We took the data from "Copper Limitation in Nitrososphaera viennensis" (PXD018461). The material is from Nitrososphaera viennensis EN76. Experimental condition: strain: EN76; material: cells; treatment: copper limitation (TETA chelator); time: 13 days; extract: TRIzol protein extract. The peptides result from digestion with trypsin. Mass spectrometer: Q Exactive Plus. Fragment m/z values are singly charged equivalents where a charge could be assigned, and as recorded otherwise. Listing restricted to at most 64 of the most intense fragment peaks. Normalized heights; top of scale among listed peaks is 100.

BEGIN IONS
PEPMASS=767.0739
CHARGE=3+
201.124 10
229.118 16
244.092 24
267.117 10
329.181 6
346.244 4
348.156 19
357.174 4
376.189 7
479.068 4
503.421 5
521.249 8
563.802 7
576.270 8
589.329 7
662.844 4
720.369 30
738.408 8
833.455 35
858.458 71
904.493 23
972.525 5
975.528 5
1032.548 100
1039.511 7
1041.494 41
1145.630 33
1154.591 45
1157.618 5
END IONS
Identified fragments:
internal SL	201.124
internal DI	229.118
b3	244.092
a4	329.181
y3	346.244
b4	357.174
b10^2	521.249
y5	589.329
b13^2	662.844
y6	720.369
y7	833.455
y8	904.493
y9	975.528
y10	1032.548
b10	1041.494
y11	1145.630
Candidate: AGDIPRETNSLLGAAIMNEAKK
How sure: 99%
Next best: none in contention
Modified residues: none | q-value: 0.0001 | Measured neutral mass: 2298.200 Da | Order not fixed by the main ion series: A1-D3, P5-S10, N18-E19, A20-K22